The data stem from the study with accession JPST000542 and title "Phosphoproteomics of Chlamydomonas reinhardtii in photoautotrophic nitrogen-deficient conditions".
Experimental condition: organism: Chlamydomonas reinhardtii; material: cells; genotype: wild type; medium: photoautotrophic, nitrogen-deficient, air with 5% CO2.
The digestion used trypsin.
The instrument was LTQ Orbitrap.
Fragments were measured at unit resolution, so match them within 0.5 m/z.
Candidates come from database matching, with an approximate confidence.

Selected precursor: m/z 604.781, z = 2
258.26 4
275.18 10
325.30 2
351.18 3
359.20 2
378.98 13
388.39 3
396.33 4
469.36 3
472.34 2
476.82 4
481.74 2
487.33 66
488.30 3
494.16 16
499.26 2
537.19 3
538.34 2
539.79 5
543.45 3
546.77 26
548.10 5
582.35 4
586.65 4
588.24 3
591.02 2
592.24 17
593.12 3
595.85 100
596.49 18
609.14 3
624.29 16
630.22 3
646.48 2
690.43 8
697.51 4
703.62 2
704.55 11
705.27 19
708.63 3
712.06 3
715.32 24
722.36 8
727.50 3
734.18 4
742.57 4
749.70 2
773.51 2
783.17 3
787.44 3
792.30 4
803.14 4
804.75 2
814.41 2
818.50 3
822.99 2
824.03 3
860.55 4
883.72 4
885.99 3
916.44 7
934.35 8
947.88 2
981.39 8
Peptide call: QVS(ph)VDLPDQK
How sure: secure, 99%
PTMs: phosphorylation on S3
Elemental formula: C48H82N13O21P
Bonds covered: 6 of 9
Neutral mass: 1207.547 Da
Order not fixed by the main ion series: Q1-V2, P7-D8, Q9-K10
Labelled peaks:
y(2) 275.18
b(4)-H3PO4 396.33
y(4) 487.33
y(4) 13C 488.30
b(4) 494.16
y(5)-H2O 582.35
b(5)-NH3 592.24
b(5)-NH3 13C 593.12
p-H2O^2 595.85
b(5) 609.14
b(6)-H3PO4 624.29
b(6)-NH3 705.27
y(6) 715.32
b(6) 722.36
y(7) 814.41
b(8)-H2O 916.44
b(8) 934.35
y(8) 981.39